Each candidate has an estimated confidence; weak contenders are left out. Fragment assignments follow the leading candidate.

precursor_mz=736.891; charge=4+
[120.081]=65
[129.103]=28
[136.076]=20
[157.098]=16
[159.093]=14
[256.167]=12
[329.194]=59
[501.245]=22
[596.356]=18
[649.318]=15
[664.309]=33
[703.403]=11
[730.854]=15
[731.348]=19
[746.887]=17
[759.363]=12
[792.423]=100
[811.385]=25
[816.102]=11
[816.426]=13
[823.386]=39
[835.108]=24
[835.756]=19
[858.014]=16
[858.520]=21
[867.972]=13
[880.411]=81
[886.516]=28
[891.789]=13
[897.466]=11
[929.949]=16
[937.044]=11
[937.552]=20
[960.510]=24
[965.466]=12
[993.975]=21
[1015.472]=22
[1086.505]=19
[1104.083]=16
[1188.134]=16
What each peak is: y13++ (746.887), y17++ (960.510), y20++ (1104.083), y22++ (1188.134), y22+++ (792.423), y23+++ (816.102), y24+++ (835.108), b2 (157.098), b3 (256.167), a2 (129.103), imm(W) (159.093)
Putative peptide: GVVWGAPASSLADLKPIDRDGDIIHGER [probable]
Mods: none; Formula: C129H206N38O41; Bonds covered: 8 of 27; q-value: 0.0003; Protein: Peptidoglycan-binding protein LysM (C3Y92_13745, A0A4P6HM01); Residues: 38-65
Likely also present: LIEHSGRPEDYYGQNVAGFFYGDPGR/4 at m/z 736.85, with y3 (329.194), y5 (501.245), y6 (664.309), y7 (811.385), y9 (1015.472), y10 (1086.505)

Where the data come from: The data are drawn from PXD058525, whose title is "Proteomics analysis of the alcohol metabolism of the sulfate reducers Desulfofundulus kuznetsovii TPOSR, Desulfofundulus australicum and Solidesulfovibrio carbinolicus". Conditions of this sample: material: cells; genotype: wild type; treatment: electron donor: methanol; dose: 20 mM; medium: sulfate basal medium with cobalt and vitamin B12; time: mid-exponential phase. The proteins had been digested by trypsin. For these measurements the instrument was Orbitrap Exploris 480 and fragmentation was done by HCD.